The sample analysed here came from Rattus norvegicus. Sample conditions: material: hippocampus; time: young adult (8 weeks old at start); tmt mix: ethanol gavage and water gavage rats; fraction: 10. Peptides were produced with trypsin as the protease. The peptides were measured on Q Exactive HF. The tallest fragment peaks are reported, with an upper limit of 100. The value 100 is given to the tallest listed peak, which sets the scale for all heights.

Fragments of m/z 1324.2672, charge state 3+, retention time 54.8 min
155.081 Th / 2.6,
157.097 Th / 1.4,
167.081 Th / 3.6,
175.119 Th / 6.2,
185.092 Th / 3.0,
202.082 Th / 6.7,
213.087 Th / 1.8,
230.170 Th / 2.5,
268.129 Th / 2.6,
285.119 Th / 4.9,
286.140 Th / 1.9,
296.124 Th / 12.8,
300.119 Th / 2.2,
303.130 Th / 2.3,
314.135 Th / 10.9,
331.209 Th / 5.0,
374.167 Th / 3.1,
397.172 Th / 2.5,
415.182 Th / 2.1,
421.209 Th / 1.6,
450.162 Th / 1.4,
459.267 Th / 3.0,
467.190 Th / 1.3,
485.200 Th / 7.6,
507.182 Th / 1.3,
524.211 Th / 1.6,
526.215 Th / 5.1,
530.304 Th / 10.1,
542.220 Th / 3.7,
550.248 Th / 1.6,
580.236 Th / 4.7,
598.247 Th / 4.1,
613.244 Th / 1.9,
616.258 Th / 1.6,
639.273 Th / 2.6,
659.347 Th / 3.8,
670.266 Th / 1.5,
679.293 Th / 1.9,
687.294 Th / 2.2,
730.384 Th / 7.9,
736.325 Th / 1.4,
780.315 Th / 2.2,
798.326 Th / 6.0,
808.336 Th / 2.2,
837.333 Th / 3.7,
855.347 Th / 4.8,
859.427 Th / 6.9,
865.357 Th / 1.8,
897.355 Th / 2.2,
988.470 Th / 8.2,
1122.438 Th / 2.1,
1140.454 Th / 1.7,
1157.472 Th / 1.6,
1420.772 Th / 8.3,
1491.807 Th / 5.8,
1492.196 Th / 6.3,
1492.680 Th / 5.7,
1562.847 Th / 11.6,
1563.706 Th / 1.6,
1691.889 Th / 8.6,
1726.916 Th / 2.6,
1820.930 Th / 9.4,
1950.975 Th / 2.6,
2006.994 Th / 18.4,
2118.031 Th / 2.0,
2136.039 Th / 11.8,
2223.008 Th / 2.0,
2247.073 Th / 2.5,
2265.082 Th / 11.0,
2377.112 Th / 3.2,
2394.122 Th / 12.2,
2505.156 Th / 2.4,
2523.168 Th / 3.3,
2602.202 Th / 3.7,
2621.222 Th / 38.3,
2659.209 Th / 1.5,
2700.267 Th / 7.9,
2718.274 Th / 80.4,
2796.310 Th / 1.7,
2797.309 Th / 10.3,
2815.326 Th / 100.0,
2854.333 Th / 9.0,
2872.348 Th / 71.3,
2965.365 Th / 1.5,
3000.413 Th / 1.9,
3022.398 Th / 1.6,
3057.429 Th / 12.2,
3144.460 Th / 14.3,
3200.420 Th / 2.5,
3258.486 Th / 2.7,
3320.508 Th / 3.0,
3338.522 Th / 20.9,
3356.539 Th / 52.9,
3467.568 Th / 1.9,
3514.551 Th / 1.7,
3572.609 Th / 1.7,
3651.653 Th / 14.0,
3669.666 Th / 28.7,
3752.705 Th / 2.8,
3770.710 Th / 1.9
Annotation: 175.12 y1; 331.21 y3; 459.27 y4; 530.30 y5; 659.35 y6; 730.38 y7; 859.43 y8; 988.47 y9; 1420.77 y10; 1491.81 y11; 1562.85 y12; 1691.89 y13; 1820.93 y14; 2006.99 y16; 2136.04 y17; 2265.08 y18; 2394.12 y19; 2523.17 y20; 3258.49 y28; 202.08 b2; 303.13 b3; 616.26 b6; 1157.47 b12; 421.21 y8-H2O²⁺; 2118.03 y17-H2O; 2247.07 y18-H2O; 2377.11 y19-NH3; 2505.16 y20-H2O; 2602.20 y21-H2O; 2700.27 y22-NH3; 2796.31 y23-H2O; 2797.31 y23-NH3; 2854.33 y24-NH3; 1563.71 y27-NH3²⁺; 3338.52 y29-NH3; 3467.57 y30-NH3; 3651.65 y32-NH3; 3752.71 y33-NH3; 285.12 b3-H2O; 598.25 b6-H2O; 897.36 b9-H2O; 1140.45 b12-NH3; 268.13 int. STP-H2O; 286.14 int. STP; 296.12 int. PSE-H2O; 300.12 int. PDS; 314.14 int. PSE; 415.18 int. TPSE; 485.20 int. PDSGQ; 526.22 int. PSEPD; 542.22 int. PDSGQG; 550.25 int. PPPEE; 613.24 int. PSEPDS; 679.29 int. PPPEEE
Interpretation: NSTPSEPDSGQGPPPEEEEGEEEAAK[+304.2071]EEAEAQGVR, 0.99
Calculated mass: 3969.7796 Da | Mass error: +0.0 ppm | Share of listed intensity explained: 39% | Backbone bonds with an ion: 23 of 34 | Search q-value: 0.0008 | Species: Rattus norvegicus